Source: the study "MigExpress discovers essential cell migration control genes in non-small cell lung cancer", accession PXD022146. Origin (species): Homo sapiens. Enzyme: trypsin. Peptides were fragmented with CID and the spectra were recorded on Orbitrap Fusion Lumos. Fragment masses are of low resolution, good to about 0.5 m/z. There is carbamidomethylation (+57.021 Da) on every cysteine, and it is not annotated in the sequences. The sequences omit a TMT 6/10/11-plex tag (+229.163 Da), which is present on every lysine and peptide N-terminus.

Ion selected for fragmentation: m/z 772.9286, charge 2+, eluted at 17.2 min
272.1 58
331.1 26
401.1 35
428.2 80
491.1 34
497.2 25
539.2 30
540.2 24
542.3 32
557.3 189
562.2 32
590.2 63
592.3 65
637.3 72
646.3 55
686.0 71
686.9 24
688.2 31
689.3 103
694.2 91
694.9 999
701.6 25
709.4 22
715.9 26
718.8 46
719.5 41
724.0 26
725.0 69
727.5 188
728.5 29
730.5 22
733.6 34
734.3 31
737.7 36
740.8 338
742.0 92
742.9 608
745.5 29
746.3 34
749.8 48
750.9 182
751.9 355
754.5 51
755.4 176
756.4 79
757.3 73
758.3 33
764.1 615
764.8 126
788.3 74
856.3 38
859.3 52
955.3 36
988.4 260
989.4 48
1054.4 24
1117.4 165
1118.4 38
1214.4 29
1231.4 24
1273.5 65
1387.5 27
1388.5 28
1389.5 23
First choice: TCVVVAEERPR
Posterior probability: 0.99
Also possible: n/a
PTMs: only the fixed ones; Elemental formula: C62[13C]4H114N19[15N]O20S; Theoretical neutral mass: 1543.8344 Da; Error: +5.4 ppm; Explained intensity: 33%; Bonds covered: 9 of 10; Measured neutral mass: 1543.843 Da; Residues whose order the peaks leave open: P10-R11
Explained peaks:
272.1 58 y2
331.1 26 b1
401.1 35 none
428.2 80 y3
491.1 34 b2
497.2 25 none
539.2 30 y4-H2O
540.2 24 none
542.3 32 none
557.3 189 y4
562.2 32 a3
590.2 63 b3
592.3 65 none
637.3 72 none
646.3 55 none
686.0 71 none
686.9 24 none
688.2 31 none
689.3 103 b4
694.2 91 none
694.9 999 none
701.6 25 none
709.4 22 none
715.9 26 none
718.8 46 none
719.5 41 none
724.0 26 none
725.0 69 none
727.5 188 none
728.5 29 none
730.5 22 none
733.6 34 none
734.3 31 none
737.7 36 none
740.8 338 none
742.0 92 none
742.9 608 none
745.5 29 none
746.3 34 none
749.8 48 none
750.9 182 none
751.9 355 none
754.5 51 none
755.4 176 none
756.4 79 none
757.3 73 none
758.3 33 none
764.1 615 p-H2O++
764.8 126 p-NH3++
788.3 74 b5
856.3 38 y7
859.3 52 b6
955.3 36 y8
988.4 260 b7
989.4 48 b7 isotope
1054.4 24 y9
1117.4 165 b8
1118.4 38 b8 isotope
1214.4 29 none
1231.4 24 none
1273.5 65 b9
1387.5 27 none
1388.5 28 none
1389.5 23 none